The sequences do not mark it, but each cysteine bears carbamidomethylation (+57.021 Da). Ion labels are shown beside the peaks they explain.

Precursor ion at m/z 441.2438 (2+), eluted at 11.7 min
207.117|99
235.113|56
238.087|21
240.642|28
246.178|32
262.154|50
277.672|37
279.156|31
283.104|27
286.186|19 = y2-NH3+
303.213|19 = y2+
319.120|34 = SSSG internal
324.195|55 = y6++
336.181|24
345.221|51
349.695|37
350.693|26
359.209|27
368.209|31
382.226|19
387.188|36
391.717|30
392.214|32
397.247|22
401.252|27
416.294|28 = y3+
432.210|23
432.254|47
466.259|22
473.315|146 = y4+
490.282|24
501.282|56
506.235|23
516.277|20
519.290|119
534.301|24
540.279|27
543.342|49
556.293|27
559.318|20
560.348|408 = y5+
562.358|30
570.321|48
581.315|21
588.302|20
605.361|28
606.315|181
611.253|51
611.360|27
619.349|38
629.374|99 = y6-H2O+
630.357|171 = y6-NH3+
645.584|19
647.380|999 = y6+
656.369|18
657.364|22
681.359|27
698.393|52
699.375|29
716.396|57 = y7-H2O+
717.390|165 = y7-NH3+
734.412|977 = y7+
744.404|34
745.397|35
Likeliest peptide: FSSSGLRK
How sure: 99%
Could also be: none
PTMs: none
Elemental formula: C38H64N12O12
Precursor mass error: -4.1 ppm
Intensity explained: 63%
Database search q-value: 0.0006
Measured neutral mass: 880.473 Da
Order not fixed by the main ion series: R7-K8

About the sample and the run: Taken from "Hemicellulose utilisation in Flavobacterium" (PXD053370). In terms of species, the sample is from Flavobacterium sp. F52. Sample details: material: whole cells; medium: minimal A medium with glucose. Protein cleavage by trypsin. Data were collected on Orbitrap Fusion.